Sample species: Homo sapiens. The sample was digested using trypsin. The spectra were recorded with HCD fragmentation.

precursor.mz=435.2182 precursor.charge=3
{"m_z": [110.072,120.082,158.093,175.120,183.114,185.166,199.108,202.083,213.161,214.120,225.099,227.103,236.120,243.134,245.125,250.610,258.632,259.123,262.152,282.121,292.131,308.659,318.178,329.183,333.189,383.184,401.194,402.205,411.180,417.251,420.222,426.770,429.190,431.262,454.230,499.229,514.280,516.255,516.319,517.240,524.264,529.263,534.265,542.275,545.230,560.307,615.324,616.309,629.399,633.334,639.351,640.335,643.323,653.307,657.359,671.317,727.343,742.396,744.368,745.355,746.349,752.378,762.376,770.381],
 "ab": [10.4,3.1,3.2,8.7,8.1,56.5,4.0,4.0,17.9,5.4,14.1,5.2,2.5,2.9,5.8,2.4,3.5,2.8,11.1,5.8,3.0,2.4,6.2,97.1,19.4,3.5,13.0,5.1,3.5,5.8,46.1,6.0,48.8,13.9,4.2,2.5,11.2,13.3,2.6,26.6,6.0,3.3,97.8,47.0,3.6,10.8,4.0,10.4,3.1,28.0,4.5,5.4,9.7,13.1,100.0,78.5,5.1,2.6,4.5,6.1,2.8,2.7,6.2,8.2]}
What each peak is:
y1 175.120
y2 262.152
y3 333.189
y4 420.222
y5 534.265
y6 633.334
y7 762.376
b2 225.099
b3 282.121
b4 429.190
b5 542.275
b6 671.317
b7 770.381
y1-17 158.093
y2-17 245.125
y5-18 516.255
y5-17 517.240
y5-18^2 258.632
y5-17^2 259.123
y6-18 615.324
y6-17 616.309
y6-17^2 308.659
y7-18 744.368
y7-17 745.355
b4-18 411.180
b5-18 524.264
b6-18 653.307
b7-18 752.378
a4 401.194
a5 514.280
a6 643.323
a7 742.396
int(NS) 202.083
int(VN) 214.120
int(LE) 243.134
int(SGF) 292.131
Imm-H 110.072
Imm-F 120.082
Interpretation: HSGFLEVNSASR
ID confidence: confident, 99%
Molecular formula: C55H86N18O19; Calculated mass: 1302.6317 Da; Mass error: +0.8 ppm; Backbone bonds with an ion: 10 of 11; Source protein: Interferon-inducible protein AIM2 (AIM2, O14862); Position in protein: 215-226; Organism: Homo sapiens